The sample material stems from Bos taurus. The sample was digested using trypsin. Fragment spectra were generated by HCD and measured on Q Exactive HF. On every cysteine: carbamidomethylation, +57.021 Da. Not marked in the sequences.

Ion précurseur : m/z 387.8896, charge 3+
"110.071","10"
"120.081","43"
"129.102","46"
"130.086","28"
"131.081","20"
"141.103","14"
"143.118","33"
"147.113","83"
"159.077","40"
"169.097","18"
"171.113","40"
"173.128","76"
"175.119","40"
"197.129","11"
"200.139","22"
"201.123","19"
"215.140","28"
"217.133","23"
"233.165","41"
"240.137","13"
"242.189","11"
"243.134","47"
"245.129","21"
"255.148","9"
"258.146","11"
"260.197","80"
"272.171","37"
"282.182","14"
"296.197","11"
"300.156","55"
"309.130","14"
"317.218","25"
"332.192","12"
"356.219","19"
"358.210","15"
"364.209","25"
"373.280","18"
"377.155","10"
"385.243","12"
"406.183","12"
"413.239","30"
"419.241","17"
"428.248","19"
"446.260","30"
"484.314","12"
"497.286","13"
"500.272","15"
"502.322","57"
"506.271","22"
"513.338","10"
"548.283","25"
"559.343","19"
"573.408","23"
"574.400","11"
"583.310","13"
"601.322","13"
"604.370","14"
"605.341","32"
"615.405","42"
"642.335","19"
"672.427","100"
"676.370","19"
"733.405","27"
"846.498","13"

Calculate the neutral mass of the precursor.
Using (m/z − 1.00728) × 3, the mass is 1160.647 Da.

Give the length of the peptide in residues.
10 amino acid residues.

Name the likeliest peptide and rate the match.
APFLETDKLK
Estimated probability: 0.99

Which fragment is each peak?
{"y1": 147.113, "y2": 260.197, "y1-H2O": 129.102, "imm. F": 120.081, "y1-NH3": 130.086, "y6": 733.405, "y9+++": 364.209, "b2": 169.097, "y6-H2O++": 358.210, "y5": 604.370, "a2": 141.103, "y7": 846.498, "y8++": 497.286, "y2-H2O": 242.189}
Probable second peptide in the scan: TGIEIIK [z=2] - b2 159.077, y3 373.280, y4 502.322, y5 615.405, y6 672.427